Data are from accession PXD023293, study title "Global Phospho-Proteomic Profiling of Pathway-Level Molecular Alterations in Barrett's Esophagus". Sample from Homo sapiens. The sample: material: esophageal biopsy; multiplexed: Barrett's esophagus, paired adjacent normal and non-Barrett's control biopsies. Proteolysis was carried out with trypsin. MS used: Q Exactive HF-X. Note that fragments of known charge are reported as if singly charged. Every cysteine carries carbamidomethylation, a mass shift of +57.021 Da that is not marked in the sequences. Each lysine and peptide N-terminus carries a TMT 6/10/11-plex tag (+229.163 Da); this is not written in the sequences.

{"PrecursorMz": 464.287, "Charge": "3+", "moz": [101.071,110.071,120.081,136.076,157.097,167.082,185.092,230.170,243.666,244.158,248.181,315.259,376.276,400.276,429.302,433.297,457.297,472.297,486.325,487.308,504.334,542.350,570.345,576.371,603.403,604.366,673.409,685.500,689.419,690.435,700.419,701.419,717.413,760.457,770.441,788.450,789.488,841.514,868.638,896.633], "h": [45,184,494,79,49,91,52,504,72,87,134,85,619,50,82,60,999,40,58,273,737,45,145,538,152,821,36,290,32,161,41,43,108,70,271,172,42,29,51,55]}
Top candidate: LNFPSVQK
Match confidence: 0.99
Matched intensity: 82% | Protein match: Alpha-2-macroglobulin-like protein 1 (A2ML1, A8K2U0) | Observed mass: 1389.839 Da
Identified fragments: 101.071 (imm. Q) | 120.081 (imm. F) | 157.097 (int PS-CO) | 167.082 (int PS-H2O) | 185.092 (int PS) | 230.170 (whole tag) | 244.158 (y2-NH3++) | 315.259 (a1) | 376.276 (y1) | 429.302 (a2) | 457.297 (b2) | 486.325 (y2-H2O) | 487.308 (y2-NH3) | 504.334 (y2) | 576.371 (a3) | 603.403 (y3) | 604.366 (b3) | 673.409 (y4-NH3) | 690.435 (y4) | 701.419 (b4) | 760.457 (a5) | 770.441 (b5-H2O) | 788.450 (b5)